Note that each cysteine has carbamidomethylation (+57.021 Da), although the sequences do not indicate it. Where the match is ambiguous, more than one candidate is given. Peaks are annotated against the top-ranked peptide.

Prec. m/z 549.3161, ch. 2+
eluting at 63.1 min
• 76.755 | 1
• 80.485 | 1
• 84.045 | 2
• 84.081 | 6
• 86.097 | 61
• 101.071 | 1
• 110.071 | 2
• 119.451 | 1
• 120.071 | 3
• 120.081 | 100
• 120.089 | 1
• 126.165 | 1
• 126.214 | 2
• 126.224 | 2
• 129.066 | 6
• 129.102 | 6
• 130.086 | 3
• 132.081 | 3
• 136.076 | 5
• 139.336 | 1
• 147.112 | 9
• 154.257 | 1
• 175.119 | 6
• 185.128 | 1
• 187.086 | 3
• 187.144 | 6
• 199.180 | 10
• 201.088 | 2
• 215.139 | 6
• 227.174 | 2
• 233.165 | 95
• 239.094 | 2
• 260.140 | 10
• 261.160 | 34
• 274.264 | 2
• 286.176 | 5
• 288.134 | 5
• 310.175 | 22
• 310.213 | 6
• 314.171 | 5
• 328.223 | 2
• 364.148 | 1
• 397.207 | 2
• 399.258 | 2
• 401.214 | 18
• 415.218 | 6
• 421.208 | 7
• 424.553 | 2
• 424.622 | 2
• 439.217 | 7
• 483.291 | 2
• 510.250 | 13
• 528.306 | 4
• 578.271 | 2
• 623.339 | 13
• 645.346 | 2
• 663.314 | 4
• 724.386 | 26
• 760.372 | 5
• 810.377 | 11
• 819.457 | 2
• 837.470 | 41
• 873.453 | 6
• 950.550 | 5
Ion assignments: 84.045 = immonium E-18, 84.081 = immonium K-17, 86.097 = immonium L/I, 120.081 = immonium F, 129.102 = y1-18, 130.086 = y1-17, 136.076 = immonium Y, 147.112 = y1, 185.128 = int(LA), 187.144 = int(LT-28), 199.180 = int(LL-28), 201.088 = int(AE), 215.139 = int(LT), 227.174 = int(LL), 233.165 = a2, 261.160 = b2, 286.176 = int(TLA), 310.175 = y2, 310.213 = int(LLT-18), 314.171 = int(LAE), 328.223 = int(LLT), 364.148 = int(AEY), 399.258 = int(LTLA), 415.218 = int(TLAE), 421.208 = y3-18, 439.217 = y3, 510.250 = y4, 623.339 = y5, 724.386 = y6, 819.457 = y7-18, 837.470 = y7, 950.550 = y8
What it could be: {"FLLTLAEYK": "almost certain"}
Elemental formula: C54H84N10O14
Theoretical neutral mass: 1096.6168 Da
Error: +0.7 ppm
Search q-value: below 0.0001
Observed mass: 1096.618 Da

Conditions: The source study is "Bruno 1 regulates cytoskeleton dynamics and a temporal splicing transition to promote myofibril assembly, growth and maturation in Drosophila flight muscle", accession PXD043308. The sample under study is from Drosophila melanogaster. The study examines how the CELF family RNA-binding protein Bruno 1 (Bru1) controls myofibril assembly, growth and maturation and a developmental splicing transition in Drosophila indirect flight muscle. Whole-proteome label-free mass spectrometry compared control (w1118) and bru1 mutant (bru1M2) flight muscle at 72 h after puparium formation and in 1-day adults, with 4 biological replicates per genotype, alongside mRNA-Seq. Recorded for this sample: material: flight muscle. Proteins were subjected to digestion with trypsin. Spectra were recorded on Q Exactive HF using HCD fragmentation.